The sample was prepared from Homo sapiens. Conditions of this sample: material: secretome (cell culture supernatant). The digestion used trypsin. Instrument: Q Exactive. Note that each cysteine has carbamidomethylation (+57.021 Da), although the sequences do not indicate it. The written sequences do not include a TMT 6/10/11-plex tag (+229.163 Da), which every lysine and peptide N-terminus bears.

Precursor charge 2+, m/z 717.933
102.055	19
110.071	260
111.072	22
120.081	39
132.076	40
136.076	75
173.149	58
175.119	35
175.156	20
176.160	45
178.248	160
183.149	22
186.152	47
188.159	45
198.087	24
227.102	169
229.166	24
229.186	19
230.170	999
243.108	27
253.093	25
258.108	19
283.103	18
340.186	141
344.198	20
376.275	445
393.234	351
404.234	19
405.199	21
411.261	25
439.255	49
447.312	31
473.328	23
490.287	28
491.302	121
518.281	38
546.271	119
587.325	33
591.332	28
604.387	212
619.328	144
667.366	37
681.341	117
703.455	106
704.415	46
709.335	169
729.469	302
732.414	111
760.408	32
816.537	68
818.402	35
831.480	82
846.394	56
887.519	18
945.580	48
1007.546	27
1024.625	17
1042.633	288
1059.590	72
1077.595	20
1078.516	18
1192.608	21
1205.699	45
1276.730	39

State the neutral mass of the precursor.
Computed: 1433.851 Da. Method: (m/z − 1.00728) × 2.

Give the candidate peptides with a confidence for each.
1. YPELVLDK, 0.99

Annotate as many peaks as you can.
{"102.06": "immonium E", "136.08": "immonium Y", "230.17": "tag ion", "340.19": "int(PEL)", "376.28": "y1", "393.23": "b1", "439.26": "int(PELV)", "490.29": "b2", "491.30": "y2", "591.33": "a3", "604.39": "y3", "619.33": "b3", "667.37": "int(PELVLD)", "703.46": "y4", "704.42": "a4", "732.41": "b4", "816.54": "y5", "831.48": "b5", "945.58": "y6", "1024.63": "y7-18", "1042.63": "y7", "1059.59": "b7"}